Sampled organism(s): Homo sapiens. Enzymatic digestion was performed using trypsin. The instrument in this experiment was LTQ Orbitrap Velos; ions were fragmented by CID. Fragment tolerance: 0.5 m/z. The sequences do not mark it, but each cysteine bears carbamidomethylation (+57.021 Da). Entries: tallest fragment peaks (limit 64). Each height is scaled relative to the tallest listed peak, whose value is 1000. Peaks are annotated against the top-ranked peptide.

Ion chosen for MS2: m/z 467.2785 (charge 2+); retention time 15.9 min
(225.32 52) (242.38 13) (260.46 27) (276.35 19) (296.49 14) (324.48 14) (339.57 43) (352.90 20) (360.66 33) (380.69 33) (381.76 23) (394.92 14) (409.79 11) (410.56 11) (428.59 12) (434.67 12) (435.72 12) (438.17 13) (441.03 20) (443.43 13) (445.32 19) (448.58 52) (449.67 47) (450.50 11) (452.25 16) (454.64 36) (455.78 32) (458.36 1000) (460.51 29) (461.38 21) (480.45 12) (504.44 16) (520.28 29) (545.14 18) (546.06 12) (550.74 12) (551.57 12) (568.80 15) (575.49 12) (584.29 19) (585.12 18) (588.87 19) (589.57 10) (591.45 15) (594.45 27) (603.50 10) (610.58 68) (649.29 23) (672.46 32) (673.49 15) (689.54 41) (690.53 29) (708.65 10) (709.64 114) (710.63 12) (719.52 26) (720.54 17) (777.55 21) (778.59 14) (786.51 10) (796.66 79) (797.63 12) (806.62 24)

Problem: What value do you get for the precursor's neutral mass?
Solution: 932.542 Da [(m/z − 1.00728) × 2].

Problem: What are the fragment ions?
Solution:
610.58 y6
709.64 y7 +V
796.66 y8 +S
458.36 parent-H2O++
710.63 y7 isotope
797.63 y8 isotope

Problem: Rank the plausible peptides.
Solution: HSVGVVIGR(+10) [highly likely]

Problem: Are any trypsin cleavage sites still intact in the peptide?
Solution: No site was missed.

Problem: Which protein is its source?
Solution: Far upstream element-binding protein 2 (KHSRP, Q92945), residues 332 to 340.

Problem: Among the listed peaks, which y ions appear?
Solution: y6, y7 and y8.

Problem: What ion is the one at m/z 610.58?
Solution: m/z 610.58: y6, the last 6 residues (GVVIGR), charge 1+.